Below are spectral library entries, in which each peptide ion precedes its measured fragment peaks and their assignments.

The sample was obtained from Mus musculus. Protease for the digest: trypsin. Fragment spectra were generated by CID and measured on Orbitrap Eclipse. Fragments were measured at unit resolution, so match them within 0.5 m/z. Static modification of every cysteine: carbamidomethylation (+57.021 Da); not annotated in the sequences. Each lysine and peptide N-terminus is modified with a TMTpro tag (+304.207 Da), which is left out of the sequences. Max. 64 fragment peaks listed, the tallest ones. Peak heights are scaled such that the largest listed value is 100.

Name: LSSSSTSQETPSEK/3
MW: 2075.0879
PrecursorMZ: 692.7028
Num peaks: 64
305.1 5
373.6 6
374.5 6
382.7 77 y4++
388.3 5
418.2 9 b1
433.2 18 y5++ or y1-H2O
433.9 6
445.0 6
450.3 7
451.3 30 y1
488.7 11
493.8 5
497.8 5 y6++
505.4 6 b2
564.2 6 a3
579.4 11
606.2 19 b9++
628.8 6
631.4 5
633.6 9
637.4 30
639.8 7
642.2 12
642.9 6
643.6 21
644.2 15
648.4 6
656.8 100 b10++
658.4 6
659.5 5
662.4 7
664.5 13
667.4 13 y3
669.8 11
671.3 13
672.5 8
673.1 5
674.2 27
675.7 18
676.8 6
678.2 8
680.8 11
681.4 18
683.8 5
707.0 6
750.9 5
763.4 6
764.5 75 y4
765.5 8 y4 M+1
804.4 20 b13-H2O++
813.2 6
865.3 8 y5
958.3 6
1080.5 16
1081.4 9
1082.5 8
1175.7 5
1211.6 23 b9
1227.4 7
1228.8 9
1229.5 6
1312.6 17 b10
1313.5 14 b10 M+1
Certainty: confident

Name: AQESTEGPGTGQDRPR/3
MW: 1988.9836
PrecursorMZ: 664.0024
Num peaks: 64
214.9 16 y3++
254.2 4
255.1 3
272.2 6
376.2 3 b1
393.1 2
411.3 3
415.3 3 y7++
428.3 17 y3
483.3 5 y9-H2O++
492.2 6 y9++
493.1 3
504.3 8 b2
505.2 3 b2 M+1
512.3 11
521.0 99 y10++
613.1 5
623.1 3
633.4 20 b3
634.4 4 b3 M+1
643.6 6
646.4 3
649.4 6
650.1 5
652.2 7
658.2 6
679.1 7
679.7 17 y13++
711.4 4 y6-NH3
720.3 3 b4
721.6 4
808.1 4 y15++
821.6 4
851.6 4
859.7 5
860.5 19
881.4 3
894.1 3
899.2 3
906.9 6
907.6 4
908.6 10 b15++
909.3 7
910.0 5
915.6 100
917.2 22
917.8 41
918.7 48
929.6 4
930.5 4
931.4 6
932.4 3
950.4 31 b6
951.5 18 b6 M+1
966.4 4
967.4 3
1007.5 11 b7
1008.4 9 b7 M+1
1023.4 5 y10-NH3
1040.5 5 y10
1169.3 3
1562.6 12 b13
1563.7 12 b13 M+1
1564.7 3
Certainty: confident